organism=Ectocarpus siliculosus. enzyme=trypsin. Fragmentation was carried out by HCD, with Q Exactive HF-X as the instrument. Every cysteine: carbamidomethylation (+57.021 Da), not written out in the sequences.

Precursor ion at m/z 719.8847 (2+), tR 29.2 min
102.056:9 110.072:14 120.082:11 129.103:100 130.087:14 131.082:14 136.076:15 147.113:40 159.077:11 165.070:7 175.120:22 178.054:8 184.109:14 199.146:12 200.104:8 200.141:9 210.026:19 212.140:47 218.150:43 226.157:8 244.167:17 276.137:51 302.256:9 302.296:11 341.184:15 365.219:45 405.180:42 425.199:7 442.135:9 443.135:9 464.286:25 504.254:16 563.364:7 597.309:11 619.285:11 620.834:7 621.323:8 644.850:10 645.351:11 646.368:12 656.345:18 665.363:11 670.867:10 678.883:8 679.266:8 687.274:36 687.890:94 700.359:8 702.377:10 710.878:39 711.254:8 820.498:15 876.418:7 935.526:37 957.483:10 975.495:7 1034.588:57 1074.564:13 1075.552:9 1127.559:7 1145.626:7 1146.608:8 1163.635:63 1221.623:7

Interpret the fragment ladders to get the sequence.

In neutral form, the 2+ precursor at m/z 719.8847 has a mass of 1437.755 Da.

y series | from C-terminus | start H2O + H+ (19.018):
y1 147.113: +128.095 = K
y2 218.150: +71.037 = A
y3 365.219: +147.069 = F
y4 464.286: +99.067 = V
y5 563.364: +99.078 = V
y7 820.498: +257.134 = tentatively A + W, or E + K, or R + T, order unknown
y8 935.526: +115.028 = D
y9 1034.588: +99.062 = V
y10 1163.635: +129.047 = E
Remainder from the last y ion to MH+: 275.13 = tentatively F + Q, or K + M(+15.99), order unknown

b series read N-terminus first; origin at a proton (1.007):
b2 276.137: +275.130 = tentatively F + Q, or K + M(+15.99), order unknown
b3 405.180: +129.043 = E
b4 504.254: +99.074 = V
b5 619.285: +115.031 = D
b7 876.418: +257.133 = tentatively A + W, or E + K, or R + T, order unknown
b8 975.495: +99.077 = V
b9 1074.564: +99.069 = V
b10 1221.623: +147.059 = F
Taking water and the last b ion from MH+ leaves 199.13 = tentatively A + K, order unknown

These steps get as far as [275.130 Da]EVD[257.133 Da]VVFAK, leaving the gaps open.

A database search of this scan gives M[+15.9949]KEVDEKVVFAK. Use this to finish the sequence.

The gap of 275.130 is M[+15.9949]K, calculated 275.130.
The gap of 257.133 is EK, calculated 257.138.
Its calculated mass is 1437.754 Da, and the precursor gives 1437.755.

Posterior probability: 0.99
What each peak is:
immonium E	102.056
immonium F	120.082
y1-H2O	129.103
y1-NH3	130.087
y1	147.113
int(VV)	199.146
y2-H2O	200.141
b2-CH4SO	212.140
y2	218.150
b2	276.137
b3-CH4SO	341.184
y3	365.219
b3	405.180
y4	464.286
b4	504.254
y5	563.364
b5	619.285
y11++	646.368
prec-CH4SO++	687.890
prec-H2O++	710.878
y7	820.498
b7	876.418
y8	935.526
b8-H2O	957.483
b8	975.495
y9	1034.588
b9	1074.564
y10-H2O	1145.626
y10-NH3	1146.608
y10	1163.635
b10	1221.623